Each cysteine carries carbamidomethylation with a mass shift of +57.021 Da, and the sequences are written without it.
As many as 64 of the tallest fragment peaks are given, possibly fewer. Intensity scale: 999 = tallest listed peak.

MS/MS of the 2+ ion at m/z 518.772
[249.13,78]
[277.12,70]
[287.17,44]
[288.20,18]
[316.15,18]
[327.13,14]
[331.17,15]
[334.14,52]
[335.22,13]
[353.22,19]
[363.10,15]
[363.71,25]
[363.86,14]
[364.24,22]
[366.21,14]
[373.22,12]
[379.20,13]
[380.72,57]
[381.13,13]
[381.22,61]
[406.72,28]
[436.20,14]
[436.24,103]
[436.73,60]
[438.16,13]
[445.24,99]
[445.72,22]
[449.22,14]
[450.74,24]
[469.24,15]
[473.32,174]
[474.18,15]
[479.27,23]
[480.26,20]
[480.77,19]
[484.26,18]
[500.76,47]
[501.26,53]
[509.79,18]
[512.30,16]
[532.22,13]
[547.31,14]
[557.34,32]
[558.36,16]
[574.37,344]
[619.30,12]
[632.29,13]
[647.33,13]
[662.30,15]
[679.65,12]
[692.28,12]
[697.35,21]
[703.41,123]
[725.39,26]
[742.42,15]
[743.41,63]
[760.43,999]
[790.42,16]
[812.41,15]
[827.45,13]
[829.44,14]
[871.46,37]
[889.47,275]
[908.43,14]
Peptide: FEGETGKIR [99%]
Modified residues: none | Molecular formula: C45H73N13O15 | Measured neutral mass: 1035.529 Da
Assignments: 288.20 [y2 +IR], 473.32 [y4 +GK], 574.37 [y5 +T], 703.41 [y6 +E], 760.43 [y7 +G], 380.72 [y7++], 889.47 [y8 +E], 445.24 [y8++], 277.12 [b2 +FE], 334.14 [b3 +G], 557.34 [y5-NH3], 742.42 [y7-H2O], 743.41 [y7-NH3], 871.46 [y8-H2O], 436.24 [y8-H2O++], 249.13 [a2], 287.17 [internal TGK]

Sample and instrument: Sample organism: Flavobacterium sp. F52. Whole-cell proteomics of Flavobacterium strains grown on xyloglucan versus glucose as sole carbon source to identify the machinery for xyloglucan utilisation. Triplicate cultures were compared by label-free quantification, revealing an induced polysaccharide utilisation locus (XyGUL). Recorded for this sample: strain: DSM2064 (UW101); material: whole cells; medium: minimal A medium with glucose. The digesting enzyme was trypsin. Instrument: Orbitrap Fusion.